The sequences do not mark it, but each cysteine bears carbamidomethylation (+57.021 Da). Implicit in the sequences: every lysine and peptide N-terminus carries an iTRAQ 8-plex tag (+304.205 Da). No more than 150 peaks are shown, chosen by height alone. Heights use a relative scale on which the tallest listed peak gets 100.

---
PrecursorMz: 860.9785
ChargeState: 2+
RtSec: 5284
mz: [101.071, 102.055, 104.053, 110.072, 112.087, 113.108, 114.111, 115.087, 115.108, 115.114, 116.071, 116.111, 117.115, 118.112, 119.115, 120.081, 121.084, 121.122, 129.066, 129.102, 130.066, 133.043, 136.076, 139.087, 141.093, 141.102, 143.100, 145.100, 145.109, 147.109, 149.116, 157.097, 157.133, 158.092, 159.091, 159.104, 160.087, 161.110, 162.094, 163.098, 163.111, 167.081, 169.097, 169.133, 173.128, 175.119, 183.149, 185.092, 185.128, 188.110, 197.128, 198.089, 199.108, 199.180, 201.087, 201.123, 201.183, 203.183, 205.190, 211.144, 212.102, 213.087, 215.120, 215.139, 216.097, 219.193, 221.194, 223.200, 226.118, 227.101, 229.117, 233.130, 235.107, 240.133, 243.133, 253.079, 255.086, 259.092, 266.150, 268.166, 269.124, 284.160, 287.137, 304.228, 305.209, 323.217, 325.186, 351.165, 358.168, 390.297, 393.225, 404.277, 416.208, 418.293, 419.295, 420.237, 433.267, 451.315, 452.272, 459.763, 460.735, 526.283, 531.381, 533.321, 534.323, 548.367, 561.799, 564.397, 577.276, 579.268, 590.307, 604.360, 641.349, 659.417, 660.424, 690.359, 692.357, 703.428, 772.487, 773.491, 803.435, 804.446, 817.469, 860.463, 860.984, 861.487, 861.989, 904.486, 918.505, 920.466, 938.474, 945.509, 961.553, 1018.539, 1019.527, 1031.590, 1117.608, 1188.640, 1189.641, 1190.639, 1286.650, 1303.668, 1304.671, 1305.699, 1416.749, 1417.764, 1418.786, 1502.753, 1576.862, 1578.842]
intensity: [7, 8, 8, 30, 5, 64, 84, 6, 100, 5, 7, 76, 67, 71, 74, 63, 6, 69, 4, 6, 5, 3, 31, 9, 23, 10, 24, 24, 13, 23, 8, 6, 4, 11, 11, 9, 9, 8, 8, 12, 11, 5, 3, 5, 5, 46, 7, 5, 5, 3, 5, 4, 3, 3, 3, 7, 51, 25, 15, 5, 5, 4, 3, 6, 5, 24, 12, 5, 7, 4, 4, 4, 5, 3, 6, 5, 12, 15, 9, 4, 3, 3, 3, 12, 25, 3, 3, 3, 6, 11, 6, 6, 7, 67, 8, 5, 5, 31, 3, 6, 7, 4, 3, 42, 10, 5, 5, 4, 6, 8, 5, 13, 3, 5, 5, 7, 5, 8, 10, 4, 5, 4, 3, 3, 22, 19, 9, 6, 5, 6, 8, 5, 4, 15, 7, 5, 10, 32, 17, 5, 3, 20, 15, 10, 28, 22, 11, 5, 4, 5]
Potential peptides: {"LDAVNTLLAMAER": "99%"}
Modified residues: only the fixed ones
Calculated mass: 1719.9496 Da
Intensity explained: 52%
Cleavages seen: 9 of 12
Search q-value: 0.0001
Protein match: Myoferlin (MYOF, Q9NZM1)
Protein positions: 654-666
Residues whose order the peaks leave open: A9-E12
Fragment ions:
y(1) +R	175.119
y(5)	577.276
y(6) +L	690.359
y(7) +L	803.435
y(8) +T	904.486
y(9) +N	1018.539
y(10) +V	1117.608
y(11) +A	1188.640
y(12) +D	1303.668
b(1) +L	418.293
b(2) +D	533.321
b(3) +A	604.360
b(4) +V	703.428
b(5) +N	817.469
b(6) +T	918.505
b(7) +L	1031.590
y(1)-NH3	158.092
y(2)-NH3	287.137
y(3)-NH3	358.168
y(7)-H2O^2	393.225
y(12)-NH3	1286.650
a(1)	390.297
prec^2	860.984
imm E	102.055
imm M	104.053
imm R-NH3	112.087
tag reporter	113.108
tag reporter	114.111
tag reporter	115.108
tag reporter	115.114
tag reporter	116.111
tag reporter	117.115
tag reporter	118.112
tag reporter	119.115
tag reporter	121.122
b(1) M+1	419.295
b(2) M+1	534.323
prec^2 M+1	861.487
prec^2 M+2	861.989
y(11) M+1	1189.641
y(11) M+2	1190.639
y(12) M+1	1304.671

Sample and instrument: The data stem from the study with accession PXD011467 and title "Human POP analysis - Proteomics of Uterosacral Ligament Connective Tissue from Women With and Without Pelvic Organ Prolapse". The sample analysed here came from Homo sapiens. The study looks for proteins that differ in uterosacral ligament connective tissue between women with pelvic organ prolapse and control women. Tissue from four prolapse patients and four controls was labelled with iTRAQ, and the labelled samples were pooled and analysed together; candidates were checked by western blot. The sample: material: uterosacral ligament connective tissue. Proteins were subjected to digestion with trypsin. Analysis was carried out on Q Exactive.